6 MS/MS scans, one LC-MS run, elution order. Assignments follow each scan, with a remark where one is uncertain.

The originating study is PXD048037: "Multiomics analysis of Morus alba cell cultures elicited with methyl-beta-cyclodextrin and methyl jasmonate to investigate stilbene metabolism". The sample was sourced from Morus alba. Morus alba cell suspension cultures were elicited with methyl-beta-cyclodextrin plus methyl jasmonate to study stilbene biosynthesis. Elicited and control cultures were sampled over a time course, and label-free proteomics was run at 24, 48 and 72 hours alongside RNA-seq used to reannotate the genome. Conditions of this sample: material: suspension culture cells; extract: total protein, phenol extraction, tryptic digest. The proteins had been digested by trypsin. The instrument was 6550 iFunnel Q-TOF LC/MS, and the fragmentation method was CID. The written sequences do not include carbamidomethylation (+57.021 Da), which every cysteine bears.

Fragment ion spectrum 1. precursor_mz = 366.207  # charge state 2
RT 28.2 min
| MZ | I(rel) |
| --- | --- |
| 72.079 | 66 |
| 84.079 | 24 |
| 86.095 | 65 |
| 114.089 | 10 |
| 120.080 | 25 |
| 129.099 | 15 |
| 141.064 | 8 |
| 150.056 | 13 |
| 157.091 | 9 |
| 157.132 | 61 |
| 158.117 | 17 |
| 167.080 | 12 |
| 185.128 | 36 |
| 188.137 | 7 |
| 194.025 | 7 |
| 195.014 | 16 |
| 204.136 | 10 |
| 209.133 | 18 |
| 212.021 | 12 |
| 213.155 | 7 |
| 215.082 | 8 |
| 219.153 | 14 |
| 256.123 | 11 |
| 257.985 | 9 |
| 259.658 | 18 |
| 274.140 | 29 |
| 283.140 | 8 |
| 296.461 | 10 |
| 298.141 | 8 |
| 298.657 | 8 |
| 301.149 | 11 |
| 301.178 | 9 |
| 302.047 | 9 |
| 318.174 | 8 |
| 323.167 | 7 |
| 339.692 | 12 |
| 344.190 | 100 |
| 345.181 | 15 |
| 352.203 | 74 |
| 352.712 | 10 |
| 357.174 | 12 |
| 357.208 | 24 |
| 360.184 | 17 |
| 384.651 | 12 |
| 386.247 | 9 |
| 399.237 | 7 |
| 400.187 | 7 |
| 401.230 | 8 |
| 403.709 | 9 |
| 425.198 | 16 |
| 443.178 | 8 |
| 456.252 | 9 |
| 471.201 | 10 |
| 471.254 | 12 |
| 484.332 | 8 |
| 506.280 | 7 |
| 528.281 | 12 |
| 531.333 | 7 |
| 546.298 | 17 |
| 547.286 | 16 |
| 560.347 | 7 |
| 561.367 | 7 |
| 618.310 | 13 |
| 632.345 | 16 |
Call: not identified

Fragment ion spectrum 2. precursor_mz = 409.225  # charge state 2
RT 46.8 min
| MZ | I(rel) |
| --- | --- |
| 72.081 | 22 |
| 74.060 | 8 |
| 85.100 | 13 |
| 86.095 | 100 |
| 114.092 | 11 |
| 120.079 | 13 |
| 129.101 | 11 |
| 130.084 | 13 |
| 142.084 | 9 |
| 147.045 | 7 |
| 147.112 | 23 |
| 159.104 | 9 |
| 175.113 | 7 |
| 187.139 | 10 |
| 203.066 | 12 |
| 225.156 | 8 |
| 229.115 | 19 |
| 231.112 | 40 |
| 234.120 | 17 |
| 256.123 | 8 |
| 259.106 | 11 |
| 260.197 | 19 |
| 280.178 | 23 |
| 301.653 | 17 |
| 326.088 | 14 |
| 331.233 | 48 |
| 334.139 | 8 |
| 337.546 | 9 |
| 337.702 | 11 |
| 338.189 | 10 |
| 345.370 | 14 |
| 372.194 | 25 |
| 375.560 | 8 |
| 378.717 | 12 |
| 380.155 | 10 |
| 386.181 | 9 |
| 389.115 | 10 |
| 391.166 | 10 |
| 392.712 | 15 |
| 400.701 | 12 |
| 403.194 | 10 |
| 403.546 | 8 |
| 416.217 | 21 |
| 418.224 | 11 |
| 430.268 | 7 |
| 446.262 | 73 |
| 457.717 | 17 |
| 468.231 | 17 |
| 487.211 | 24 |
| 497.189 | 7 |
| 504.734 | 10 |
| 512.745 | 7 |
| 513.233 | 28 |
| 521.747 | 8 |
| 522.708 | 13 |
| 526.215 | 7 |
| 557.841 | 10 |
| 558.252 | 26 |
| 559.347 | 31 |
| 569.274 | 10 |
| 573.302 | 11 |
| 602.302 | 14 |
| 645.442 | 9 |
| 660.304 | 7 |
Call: AGKDDALK
Conf.: speculative, 30%
Not ruled out: something else [fair, 70%]
Fragment annotation: {"imm L/I": 86.095, "y1-H2O+": 129.101, "y1+": 147.112, "y2+": 260.197, "y3+": 331.233, "b4+": 372.194, "y4+": 446.262, "b5+": 487.211, "b6+": 558.252}

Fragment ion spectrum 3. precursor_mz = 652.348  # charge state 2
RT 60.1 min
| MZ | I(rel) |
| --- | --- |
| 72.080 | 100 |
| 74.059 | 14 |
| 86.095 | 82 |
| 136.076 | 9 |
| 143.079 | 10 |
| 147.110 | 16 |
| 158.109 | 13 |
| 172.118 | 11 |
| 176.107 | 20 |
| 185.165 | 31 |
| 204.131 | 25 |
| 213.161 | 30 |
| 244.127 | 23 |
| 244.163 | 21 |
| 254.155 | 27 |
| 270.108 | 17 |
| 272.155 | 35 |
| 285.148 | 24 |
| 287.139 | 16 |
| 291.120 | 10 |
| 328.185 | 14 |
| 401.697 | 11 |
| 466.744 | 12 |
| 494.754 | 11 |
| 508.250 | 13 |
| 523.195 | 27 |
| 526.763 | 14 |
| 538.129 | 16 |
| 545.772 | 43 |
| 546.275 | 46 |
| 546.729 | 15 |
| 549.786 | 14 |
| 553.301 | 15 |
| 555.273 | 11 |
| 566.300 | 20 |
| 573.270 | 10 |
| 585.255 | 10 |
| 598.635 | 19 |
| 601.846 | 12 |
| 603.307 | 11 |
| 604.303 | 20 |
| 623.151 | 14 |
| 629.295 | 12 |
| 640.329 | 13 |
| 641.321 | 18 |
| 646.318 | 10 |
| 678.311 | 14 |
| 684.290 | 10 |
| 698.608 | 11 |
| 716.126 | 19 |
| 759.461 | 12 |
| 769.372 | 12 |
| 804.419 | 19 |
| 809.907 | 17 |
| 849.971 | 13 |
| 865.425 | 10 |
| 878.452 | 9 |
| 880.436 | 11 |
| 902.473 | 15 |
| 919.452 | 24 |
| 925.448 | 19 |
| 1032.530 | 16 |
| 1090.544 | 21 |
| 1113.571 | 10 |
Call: no reliable match

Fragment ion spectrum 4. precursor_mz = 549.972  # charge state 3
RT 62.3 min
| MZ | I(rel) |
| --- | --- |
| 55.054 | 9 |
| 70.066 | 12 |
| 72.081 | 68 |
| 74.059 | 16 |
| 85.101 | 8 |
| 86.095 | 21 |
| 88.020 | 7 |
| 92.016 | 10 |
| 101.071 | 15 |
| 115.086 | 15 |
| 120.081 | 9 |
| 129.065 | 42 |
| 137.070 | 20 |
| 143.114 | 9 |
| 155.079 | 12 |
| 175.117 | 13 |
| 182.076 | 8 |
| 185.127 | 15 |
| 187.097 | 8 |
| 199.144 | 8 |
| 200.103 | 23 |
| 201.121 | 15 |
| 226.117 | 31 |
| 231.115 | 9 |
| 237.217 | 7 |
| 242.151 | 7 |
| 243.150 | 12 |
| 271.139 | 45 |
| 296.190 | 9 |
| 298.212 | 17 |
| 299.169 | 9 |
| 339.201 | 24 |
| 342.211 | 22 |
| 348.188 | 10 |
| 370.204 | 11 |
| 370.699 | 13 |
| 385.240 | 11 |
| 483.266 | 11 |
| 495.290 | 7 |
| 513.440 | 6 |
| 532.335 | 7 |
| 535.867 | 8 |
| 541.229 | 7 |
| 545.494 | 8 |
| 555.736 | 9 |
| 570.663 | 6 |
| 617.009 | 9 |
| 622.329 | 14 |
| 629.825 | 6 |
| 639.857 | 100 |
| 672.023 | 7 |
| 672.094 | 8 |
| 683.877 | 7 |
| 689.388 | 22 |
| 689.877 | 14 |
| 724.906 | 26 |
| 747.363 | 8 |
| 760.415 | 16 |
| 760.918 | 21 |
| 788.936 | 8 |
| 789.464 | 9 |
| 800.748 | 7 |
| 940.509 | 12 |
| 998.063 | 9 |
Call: no confident match

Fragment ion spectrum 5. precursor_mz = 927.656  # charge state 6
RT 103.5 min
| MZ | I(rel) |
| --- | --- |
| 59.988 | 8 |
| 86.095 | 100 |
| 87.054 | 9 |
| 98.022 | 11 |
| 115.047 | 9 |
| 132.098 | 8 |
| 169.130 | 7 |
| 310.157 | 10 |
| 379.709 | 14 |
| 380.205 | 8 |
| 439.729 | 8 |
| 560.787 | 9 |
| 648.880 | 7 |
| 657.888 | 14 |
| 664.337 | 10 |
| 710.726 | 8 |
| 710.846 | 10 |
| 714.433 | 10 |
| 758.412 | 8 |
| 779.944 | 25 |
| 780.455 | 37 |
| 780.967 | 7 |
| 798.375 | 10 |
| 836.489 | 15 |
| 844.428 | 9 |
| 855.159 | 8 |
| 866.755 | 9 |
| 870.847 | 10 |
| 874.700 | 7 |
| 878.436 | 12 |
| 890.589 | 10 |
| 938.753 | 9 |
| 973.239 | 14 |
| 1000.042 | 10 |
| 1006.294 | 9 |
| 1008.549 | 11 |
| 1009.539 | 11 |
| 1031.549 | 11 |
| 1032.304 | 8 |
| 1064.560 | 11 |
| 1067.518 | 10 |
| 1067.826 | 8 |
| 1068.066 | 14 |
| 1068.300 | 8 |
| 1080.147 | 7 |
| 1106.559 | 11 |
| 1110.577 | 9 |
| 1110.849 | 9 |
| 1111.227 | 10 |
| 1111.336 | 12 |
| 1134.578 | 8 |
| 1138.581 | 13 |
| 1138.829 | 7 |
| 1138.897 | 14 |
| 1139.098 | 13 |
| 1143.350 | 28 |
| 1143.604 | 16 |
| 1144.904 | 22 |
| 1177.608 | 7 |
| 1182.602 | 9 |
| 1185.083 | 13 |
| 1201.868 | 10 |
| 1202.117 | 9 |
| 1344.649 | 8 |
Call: not identified

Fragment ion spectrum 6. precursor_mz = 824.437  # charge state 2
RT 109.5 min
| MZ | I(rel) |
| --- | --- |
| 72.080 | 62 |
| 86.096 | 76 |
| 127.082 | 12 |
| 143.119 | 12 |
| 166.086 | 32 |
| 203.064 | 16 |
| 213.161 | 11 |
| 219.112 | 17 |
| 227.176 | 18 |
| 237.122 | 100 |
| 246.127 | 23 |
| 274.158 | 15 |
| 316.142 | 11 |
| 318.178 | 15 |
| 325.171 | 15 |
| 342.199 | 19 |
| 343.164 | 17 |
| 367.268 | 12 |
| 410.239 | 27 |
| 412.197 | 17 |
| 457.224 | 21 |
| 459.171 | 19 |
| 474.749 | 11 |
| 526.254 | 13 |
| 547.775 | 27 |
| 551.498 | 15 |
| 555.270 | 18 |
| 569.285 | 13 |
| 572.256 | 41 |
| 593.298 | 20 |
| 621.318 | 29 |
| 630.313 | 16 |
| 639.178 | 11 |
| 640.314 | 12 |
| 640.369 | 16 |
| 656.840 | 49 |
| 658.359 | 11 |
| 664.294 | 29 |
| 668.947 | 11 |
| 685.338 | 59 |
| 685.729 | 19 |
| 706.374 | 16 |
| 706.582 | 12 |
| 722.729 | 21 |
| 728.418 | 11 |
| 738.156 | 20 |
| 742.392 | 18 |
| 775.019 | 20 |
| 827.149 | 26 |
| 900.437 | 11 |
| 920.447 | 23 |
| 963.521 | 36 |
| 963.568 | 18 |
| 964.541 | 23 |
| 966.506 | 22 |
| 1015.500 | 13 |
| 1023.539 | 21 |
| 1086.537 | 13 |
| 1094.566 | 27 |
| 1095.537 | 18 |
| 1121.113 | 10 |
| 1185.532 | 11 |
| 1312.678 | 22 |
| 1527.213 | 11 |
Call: unassigned